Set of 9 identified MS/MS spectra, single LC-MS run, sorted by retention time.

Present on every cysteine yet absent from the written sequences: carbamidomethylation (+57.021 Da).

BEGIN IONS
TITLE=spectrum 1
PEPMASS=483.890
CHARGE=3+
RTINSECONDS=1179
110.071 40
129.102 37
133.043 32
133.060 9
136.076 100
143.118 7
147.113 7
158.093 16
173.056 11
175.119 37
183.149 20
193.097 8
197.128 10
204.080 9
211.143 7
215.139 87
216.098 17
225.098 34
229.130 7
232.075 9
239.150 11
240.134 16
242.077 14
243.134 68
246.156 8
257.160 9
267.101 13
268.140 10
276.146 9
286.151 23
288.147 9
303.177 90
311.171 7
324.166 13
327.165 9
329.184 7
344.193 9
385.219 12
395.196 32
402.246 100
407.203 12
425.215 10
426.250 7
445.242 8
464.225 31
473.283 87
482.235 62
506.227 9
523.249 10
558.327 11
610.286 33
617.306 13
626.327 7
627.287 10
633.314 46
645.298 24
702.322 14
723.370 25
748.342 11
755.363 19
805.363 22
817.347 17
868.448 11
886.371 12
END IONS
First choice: HSVTGYGDCAVGAR
Match confidence: confident, 99%
PTMs: only the fixed ones | Order taken from the database: H1-S2
Annotation: 402.246 y(4), 136.076 imm Y, 303.177 y(3), 473.283 y(5), 482.235 b(5), 633.314 y(6), 110.071 imm H, 175.119 y(1), 225.098 b(2), 133.043 imm C(cam), 464.225 b(5)-H2O, 645.298 b(6), 286.151 y(3)-NH3, 805.363 y(8), 817.347 b(8), 158.093 y(1)-NH3, 702.322 b(7), 324.166 b(3), 617.306 a(6), 385.219 y(4)-NH3, 407.203 b(4)-H2O, 173.056 internal GD, 748.342 y(7), 627.287 b(6)-H2O, 425.215 b(4), 232.075 internal CA, 204.080 internal CA-CO, 246.156 y(2), 229.130 y(2)-NH3

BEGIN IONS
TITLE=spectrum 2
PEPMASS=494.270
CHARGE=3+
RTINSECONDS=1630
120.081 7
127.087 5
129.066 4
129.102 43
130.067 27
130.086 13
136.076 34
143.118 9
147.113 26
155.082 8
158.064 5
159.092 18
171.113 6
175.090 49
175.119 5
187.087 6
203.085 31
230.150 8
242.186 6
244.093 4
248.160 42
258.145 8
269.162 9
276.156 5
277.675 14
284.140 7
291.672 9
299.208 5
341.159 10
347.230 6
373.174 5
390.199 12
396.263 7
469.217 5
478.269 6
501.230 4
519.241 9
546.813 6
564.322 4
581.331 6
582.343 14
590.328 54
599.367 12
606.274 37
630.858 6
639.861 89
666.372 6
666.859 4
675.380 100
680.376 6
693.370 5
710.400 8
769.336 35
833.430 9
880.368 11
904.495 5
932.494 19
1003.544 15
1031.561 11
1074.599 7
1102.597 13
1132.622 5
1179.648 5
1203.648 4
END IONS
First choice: MAVSNIRYGAAVTK
Match confidence: confident, 99%
PTMs: none | Order taken from the database: N5-A11
Annotation: 675.380 y(13)++, 639.861 y(12)++, 590.328 y(11)++, 175.090 a(2), 129.102 y(1)-H2O, 248.160 y(2), 136.076 imm Y, 203.085 b(2), 147.113 y(1), 130.086 y(1)-NH3, 143.118 internal AV-CO, 230.150 y(2)-H2O, 258.145 internal AVS, 284.140 b(3)-H2O, 1074.599 y(10)-H2O, 171.113 internal AV, 666.372 y(13)-H2O++, 546.813 y(10)++, 630.858 y(12)-H2O++, 347.230 y(3), 1179.648 y(11), 129.066 internal GA

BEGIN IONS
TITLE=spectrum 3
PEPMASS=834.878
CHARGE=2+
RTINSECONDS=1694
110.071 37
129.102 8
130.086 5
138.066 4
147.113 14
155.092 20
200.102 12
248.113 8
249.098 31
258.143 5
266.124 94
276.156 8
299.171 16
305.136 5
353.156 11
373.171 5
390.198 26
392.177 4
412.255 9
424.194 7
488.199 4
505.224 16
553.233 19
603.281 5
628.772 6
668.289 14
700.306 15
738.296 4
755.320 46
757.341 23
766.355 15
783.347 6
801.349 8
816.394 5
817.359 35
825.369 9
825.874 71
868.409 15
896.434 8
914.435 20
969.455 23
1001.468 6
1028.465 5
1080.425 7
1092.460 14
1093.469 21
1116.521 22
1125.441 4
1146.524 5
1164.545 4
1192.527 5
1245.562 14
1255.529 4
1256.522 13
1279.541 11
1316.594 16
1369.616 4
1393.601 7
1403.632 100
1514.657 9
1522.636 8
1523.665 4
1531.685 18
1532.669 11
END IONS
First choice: HQSAEFTISYDNEK
Match confidence: confident, 99%
PTMs: none | Order taken from the database: none
Annotation: 1403.632 y(12), 266.124 b(2), 825.874 precursor-H2O++, 755.320 y(6), 110.071 imm H, 249.098 b(2)-NH3, 390.198 y(3), 969.455 y(8), 757.341 y(13)-H2O++, 1116.521 y(9), 914.435 b(8), 553.233 b(5), 1531.685 y(13), 505.224 y(4), 1316.594 y(11), 700.306 b(6), 766.355 y(13)++, 868.409 y(7), 668.289 y(5), 147.113 y(1), 1245.562 y(10), 353.156 b(3), 1514.657 y(13)-NH3, 801.349 b(7), 129.102 y(1)-H2O, 248.113 b(2)-H2O, 896.434 b(8)-H2O, 1522.636 b(13), 276.156 y(2), 424.194 b(4), 1393.601 b(12), 1001.468 b(9), 783.347 b(7)-H2O, 258.143 y(2)-H2O, 373.171 y(3)-NH3, 1146.524 b(10)-H2O, 130.086 y(1)-NH3, 738.296 y(6)-NH3, 392.177 b(7)-H2O++, 488.199 y(4)-NH3

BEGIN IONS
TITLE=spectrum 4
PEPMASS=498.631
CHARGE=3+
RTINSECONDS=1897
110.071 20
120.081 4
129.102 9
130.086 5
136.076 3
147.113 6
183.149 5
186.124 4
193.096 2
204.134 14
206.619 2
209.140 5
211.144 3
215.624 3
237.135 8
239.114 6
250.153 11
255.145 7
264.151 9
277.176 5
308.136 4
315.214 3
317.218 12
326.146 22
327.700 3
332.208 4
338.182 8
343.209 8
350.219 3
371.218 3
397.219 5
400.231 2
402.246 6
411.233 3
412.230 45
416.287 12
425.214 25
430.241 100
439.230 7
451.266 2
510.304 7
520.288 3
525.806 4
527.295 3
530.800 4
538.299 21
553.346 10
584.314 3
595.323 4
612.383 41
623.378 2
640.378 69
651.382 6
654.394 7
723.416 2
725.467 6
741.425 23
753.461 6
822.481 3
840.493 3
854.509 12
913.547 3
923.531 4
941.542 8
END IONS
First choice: RSVSPLLSTHVLGK
Match confidence: confident, 99%
PTMs: none | Order taken from the database: R1-V3
Annotation: 430.241 b(4), 640.378 b(6), 412.230 b(4)-H2O, 612.383 a(6), 425.214 internal STHV, 741.425 y(7), 326.146 internal STH, 110.071 imm H, 204.134 y(2), 317.218 y(3), 854.509 y(8), 416.287 y(4), 553.346 y(5), 129.102 y(1)-H2O, 264.151 b(5)++, 338.182 internal THV, 237.135 internal HV, 343.209 b(3), 941.542 b(9), 654.394 y(6), 255.145 b(5)-H2O++, 439.230 internal LSTH, 402.246 a(4), 239.114 internal TH, 753.461 b(7), 725.467 a(7), 147.113 y(1), 130.086 y(1)-NH3, 277.176 y(5)++, 183.149 internal PL-CO, 209.140 internal HV-CO, 530.800 b(10)-H2O++, 308.136 internal STH-H2O, 923.531 b(9)-H2O, 186.124 y(2)-H2O, 371.218 y(7)++, 350.219 internal HVL, 215.624 b(4)++, 527.295 b(5), 315.214 a(3), 327.700 y(6)++, 822.481 b(8)-H2O, 913.547 a(9), 211.144 internal PL, 840.493 b(8), 206.619 b(4)-H2O++, 723.416 y(7)-H2O, 451.266 internal THVL

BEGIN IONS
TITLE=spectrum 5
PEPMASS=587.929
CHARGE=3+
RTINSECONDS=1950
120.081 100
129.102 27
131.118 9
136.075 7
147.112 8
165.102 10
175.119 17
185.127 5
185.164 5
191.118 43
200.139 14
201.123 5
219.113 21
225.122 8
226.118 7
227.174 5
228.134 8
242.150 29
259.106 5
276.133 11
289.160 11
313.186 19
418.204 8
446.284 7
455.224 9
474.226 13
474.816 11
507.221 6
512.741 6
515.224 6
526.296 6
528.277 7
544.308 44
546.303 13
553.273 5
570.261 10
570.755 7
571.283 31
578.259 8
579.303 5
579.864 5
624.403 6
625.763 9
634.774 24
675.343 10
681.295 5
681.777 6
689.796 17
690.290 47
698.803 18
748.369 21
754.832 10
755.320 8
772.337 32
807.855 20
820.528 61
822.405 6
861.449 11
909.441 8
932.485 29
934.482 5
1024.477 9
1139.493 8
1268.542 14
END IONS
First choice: FAFQEDDSFEKENR
Match confidence: confident, 99%
PTMs: none | Order taken from the database: none
Annotation: 120.081 imm F, 690.290 y(11)-NH3++, 191.118 a(2), 772.337 y(12)++, 634.774 y(10)++, 219.113 b(2), 807.855 y(13)++, 698.803 y(11)++, 175.119 y(1), 689.796 y(11)-H2O++, 1268.542 y(10), 546.303 y(4), 289.160 y(2), 276.133 internal FQ, 675.343 y(5), 625.763 y(10)-H2O++, 455.224 y(7)++, 1024.477 y(8), 418.204 y(3), 909.441 y(7), 1139.493 y(9), 512.741 y(8)++, 822.405 y(6), 515.224 y(12)+++

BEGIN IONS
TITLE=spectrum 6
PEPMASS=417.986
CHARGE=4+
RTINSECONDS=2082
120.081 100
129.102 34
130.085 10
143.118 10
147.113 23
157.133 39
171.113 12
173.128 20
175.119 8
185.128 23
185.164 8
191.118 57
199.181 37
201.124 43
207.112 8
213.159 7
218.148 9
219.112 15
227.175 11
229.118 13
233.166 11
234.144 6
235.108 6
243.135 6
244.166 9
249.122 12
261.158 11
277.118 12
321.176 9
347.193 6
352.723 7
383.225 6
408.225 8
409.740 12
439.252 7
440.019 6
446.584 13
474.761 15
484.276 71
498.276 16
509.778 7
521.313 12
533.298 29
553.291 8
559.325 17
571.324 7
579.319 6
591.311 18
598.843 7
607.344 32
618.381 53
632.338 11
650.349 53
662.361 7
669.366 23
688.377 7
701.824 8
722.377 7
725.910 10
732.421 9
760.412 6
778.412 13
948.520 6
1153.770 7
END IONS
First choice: AFLYRLWKGNVSSK
Match confidence: confident, 99%
PTMs: none | Order taken from the database: Y4-K8, G9-V11
Annotation: 120.081 imm F, 484.276 y(12)+++, 191.118 a(2), 129.102 y(1)-H2O, 533.298 y(13)+++, 147.113 y(1), 669.366 y(11)++, 591.311 y(6), 219.112 b(2), 446.584 y(11)+++, 130.085 y(1)-NH3, 725.910 y(12)++, 321.176 y(3), 234.144 y(2), 579.319 y(10)-NH3++

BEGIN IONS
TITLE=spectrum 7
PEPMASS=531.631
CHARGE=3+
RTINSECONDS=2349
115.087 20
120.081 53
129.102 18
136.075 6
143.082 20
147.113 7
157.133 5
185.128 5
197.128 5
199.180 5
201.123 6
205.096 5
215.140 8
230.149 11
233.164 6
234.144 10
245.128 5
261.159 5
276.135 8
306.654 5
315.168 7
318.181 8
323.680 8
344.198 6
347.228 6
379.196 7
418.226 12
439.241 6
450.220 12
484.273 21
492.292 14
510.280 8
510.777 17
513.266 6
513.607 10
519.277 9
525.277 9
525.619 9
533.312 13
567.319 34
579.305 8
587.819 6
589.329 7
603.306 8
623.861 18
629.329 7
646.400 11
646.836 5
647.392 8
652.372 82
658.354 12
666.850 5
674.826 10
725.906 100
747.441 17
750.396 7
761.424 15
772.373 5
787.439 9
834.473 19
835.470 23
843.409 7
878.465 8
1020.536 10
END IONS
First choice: AAFGLLSYEQRPLK
Match confidence: confident, 99%
PTMs: none | Order taken from the database: S7-L13
Annotation: 725.906 y(12)++, 652.372 y(11)++, 120.081 imm F, 567.319 y(9)++, 484.273 y(12)+++, 143.082 b(2), 115.087 a(2), 623.861 y(10)++, 129.102 y(1)-H2O, 510.777 y(8)++, 761.424 y(13)++, 276.135 internal AFG, 318.181 internal FGL, 147.113 y(1), 136.075 imm Y, 201.123 internal LS, 205.096 internal FG

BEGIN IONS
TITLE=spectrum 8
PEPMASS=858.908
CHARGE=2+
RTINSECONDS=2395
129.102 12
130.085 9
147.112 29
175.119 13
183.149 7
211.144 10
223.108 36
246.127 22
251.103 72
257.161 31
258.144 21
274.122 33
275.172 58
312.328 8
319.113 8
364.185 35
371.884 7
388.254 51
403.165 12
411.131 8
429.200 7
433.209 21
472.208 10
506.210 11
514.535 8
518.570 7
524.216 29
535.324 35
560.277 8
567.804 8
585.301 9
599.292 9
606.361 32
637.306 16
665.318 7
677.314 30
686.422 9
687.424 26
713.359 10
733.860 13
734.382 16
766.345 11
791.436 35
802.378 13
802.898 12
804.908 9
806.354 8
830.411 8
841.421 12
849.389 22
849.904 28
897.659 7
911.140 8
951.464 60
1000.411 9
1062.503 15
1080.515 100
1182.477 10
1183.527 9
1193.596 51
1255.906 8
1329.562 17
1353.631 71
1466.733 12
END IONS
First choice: SYICIECGQAFIQK
Match confidence: confident, 99%
PTMs: only the fixed ones | Order taken from the database: S1-Y2, G8-Q9
Annotation: 1080.515 y(9), 251.103 b(2), 1353.631 y(11), 951.464 y(8), 275.172 y(2), 388.254 y(3), 1193.596 y(10), 223.108 a(2), 364.185 b(3), 535.324 y(4), 791.436 y(7), 274.122 internal IC, 606.361 y(5), 257.161 y(2)-H2O, 677.314 y(11)++, 524.216 b(4), 147.112 y(1), 849.904 precursor-H2O++, 246.127 internal IC-CO, 258.144 y(2)-NH3, 1329.562 b(11), 637.306 b(5), 1062.503 y(9)-H2O, 733.860 y(12)++, 403.165 internal CIE, 129.102 y(1)-H2O, 766.345 b(6), 506.210 b(4)-H2O, 1182.477 b(10), 130.085 y(1)-NH3

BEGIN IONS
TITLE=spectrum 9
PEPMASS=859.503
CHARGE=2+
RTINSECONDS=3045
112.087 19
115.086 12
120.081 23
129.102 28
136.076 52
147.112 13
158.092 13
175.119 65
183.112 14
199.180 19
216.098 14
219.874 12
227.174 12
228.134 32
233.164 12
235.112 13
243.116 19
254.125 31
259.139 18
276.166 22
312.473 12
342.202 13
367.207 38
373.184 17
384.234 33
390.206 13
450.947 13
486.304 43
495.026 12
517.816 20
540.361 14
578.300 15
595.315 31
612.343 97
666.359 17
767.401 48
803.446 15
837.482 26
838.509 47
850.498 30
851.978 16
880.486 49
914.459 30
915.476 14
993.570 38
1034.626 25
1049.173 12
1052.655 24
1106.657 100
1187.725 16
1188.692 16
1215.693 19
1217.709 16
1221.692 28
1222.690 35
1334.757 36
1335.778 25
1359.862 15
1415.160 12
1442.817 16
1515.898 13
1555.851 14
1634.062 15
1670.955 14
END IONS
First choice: INRLDLLITYLNTR
Match confidence: confident, 99%
PTMs: none | Order taken from the database: I1-N2
Annotation: 1106.657 y(9), 612.343 b(5), 175.119 y(1), 136.076 imm Y, 880.486 y(7), 767.401 y(6), 838.509 b(7), 993.570 y(8), 367.207 b(3)-NH3, 1334.757 y(11), 1222.690 y(10) iso1, 384.234 b(3), 228.134 b(2), 595.315 b(5)-NH3, 850.498 precursor-H2O++, 1221.692 y(10), 1034.626 b(9)-H2O, 1052.655 b(9), 276.166 y(2), 517.816 b(9)-H2O++, 1215.693 b(10), 112.087 imm R-NH3, 199.180 internal LL-CO, 259.139 y(2)-NH3, 373.184 y(3)-NH3, 666.359 y(5), 1442.817 b(12), 216.098 internal NT, 158.092 y(1)-NH3, 390.206 y(3), 342.202 internal LDL, 227.174 internal LL

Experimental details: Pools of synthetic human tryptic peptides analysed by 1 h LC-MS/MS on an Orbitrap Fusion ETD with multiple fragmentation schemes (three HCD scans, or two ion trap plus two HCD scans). Sample details: run type: standard. Fragmentation by HCD. Origin: chemical peptide synthesis.